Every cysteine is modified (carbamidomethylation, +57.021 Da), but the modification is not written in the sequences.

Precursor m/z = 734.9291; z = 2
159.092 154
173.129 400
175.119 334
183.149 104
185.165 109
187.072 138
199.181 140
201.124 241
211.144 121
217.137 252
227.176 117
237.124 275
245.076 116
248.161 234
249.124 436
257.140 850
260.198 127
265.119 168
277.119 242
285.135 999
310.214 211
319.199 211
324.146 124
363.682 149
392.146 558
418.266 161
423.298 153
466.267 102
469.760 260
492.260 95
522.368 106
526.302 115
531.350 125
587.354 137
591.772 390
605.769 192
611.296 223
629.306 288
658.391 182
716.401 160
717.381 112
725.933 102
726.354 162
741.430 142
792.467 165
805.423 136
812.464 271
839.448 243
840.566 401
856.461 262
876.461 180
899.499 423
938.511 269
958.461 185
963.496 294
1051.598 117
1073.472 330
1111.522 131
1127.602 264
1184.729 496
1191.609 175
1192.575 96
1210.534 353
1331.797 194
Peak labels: {"248.161": "y(2)", "319.199": "y(3)", "418.266": "y(4)", "531.350": "y(5)", "840.566": "y(8)", "1184.729": "y(12)", "1331.797": "y(13)", "285.135": "b(2)", "629.306": "b(6)", "726.354": "b(7)", "363.682": "b(7)(2+)", "839.448": "b(8)", "938.511": "b(9)", "469.760": "b(9)(2+)", "1051.598": "b(10)", "526.302": "b(10)(2+)", "611.296": "b(6)-H2O", "257.140": "a(2)", "725.933": "prec-H2O(2+)", "310.214": "internal VPI", "423.298": "internal PIVL", "522.368": "internal PIVLV"}
Top candidate: HFSASVPIVLVATK
How sure: secure
Alternative assignments: none
Formula: C69H113N17O18 | Mass error: -0.9 ppm | Backbone bonds with an ion: 9 of 13 | Protein: Ras-like GTP-binding protein RhoL (A0A8R2AHH7) | Location: 106-119 | Taxon: Bombyx mori | Precursor neutral mass: 1467.844 Da | Residues the ladder does not order: S3-V6, T13-K14

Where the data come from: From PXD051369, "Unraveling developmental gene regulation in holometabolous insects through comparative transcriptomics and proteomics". This one is from Bombyx mori. The sample: material: whole animal; time: pupa, day 3 post-pupation; stage: pupa. The proteins were cleaved with trypsin. Instrument: Orbitrap Exploris 480 (fragmentation by HCD).